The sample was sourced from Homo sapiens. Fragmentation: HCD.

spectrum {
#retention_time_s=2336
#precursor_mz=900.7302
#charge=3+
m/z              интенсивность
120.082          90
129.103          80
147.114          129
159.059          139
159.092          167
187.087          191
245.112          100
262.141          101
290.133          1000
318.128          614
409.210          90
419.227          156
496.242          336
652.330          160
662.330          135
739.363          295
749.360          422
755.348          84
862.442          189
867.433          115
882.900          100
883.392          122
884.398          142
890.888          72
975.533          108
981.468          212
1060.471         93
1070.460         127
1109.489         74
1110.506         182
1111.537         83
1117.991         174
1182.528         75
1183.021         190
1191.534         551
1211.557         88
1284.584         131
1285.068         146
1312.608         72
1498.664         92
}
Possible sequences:
  MWFDNQIHEADTTENQSGVSFDK selected as M+1, probability 0.90
Elemental formula: C116H167N31O42S
Theoretical neutral mass: 2698.1606 Da
Explained intensity: 72%
Cleavages seen: 17 of 22
Protein: Sodium/potassium-transporting ATPase subunit alpha-1 (ATP1A1, P05023)
Protein positions: 391-413
Precursor neutral mass: 2699.169 Da (M+1 peak)
Residues whose order the peaks leave open: N5-I7, H8-E9, A10-D11, G18-V19
Labelled peaks: {"120.08": "Imm-F", "129.10": "y1-H2O", "147.11": "y1", "159.09": "Imm-W", "245.11": "y2-NH3", "262.14": "y2", "290.13": "a2", "318.13": "b2", "409.21": "y3", "496.24": "y4", "652.33": "y6", "739.36": "y7", "867.43": "y8", "882.90": "y16^2", "981.47": "y9", "1060.47": "y19^2", "1109.49": "y20-NH3^2", "1110.51": "y10", "1117.99": "y20^2", "1182.53": "y21-H2O^2", "1183.02": "y21-NH3^2", "1191.53": "y21^2", "1211.56": "y11", "1284.58": "y22^2", "1312.61": "y12", "1498.66": "y14"}